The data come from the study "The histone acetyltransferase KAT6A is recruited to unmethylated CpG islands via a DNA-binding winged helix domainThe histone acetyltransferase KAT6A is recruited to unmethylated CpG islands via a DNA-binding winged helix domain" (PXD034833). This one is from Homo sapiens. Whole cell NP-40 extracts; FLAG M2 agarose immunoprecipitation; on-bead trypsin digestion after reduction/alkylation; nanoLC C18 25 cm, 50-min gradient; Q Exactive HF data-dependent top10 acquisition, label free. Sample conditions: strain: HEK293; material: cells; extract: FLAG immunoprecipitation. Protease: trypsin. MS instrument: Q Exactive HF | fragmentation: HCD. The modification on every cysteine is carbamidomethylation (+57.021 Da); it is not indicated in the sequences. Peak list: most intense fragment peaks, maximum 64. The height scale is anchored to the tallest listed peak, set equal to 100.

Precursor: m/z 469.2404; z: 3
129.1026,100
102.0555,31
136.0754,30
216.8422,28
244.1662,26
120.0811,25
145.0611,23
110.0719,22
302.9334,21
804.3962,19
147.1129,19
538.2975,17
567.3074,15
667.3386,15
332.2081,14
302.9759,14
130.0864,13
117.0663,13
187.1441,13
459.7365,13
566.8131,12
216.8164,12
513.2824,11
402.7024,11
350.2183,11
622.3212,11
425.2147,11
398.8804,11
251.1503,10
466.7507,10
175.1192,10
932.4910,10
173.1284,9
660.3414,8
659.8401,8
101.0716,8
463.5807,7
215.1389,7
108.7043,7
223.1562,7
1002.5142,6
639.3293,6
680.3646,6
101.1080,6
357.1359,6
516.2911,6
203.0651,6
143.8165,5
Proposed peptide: SGETVKHEISYR, 99%
Matched intensity: 39% | Cleavages seen: 10 of 11 | Protein match: Protein CASC3 (CASC3, O15234) | Position in protein: 339-350 | Order not shown by the fragments: S10-Y11
Interpreted peaks: 102.06 imm. E | 136.08 imm. Y | 145.06 b2 | 110.07 imm. H | 804.40 y6 | 538.30 y4 | 667.34 y5 | 117.07 a2 | 566.81 y9++ | 402.70 y6++ | 622.32 y10-H2O++ | 425.21 y3 | 466.75 y7++ | 175.12 y1 | 932.49 y7 | 660.34 y11++ isotope | 659.84 y11++ | 101.11 imm. K | 357.14 b4-H2O | 516.29 y8++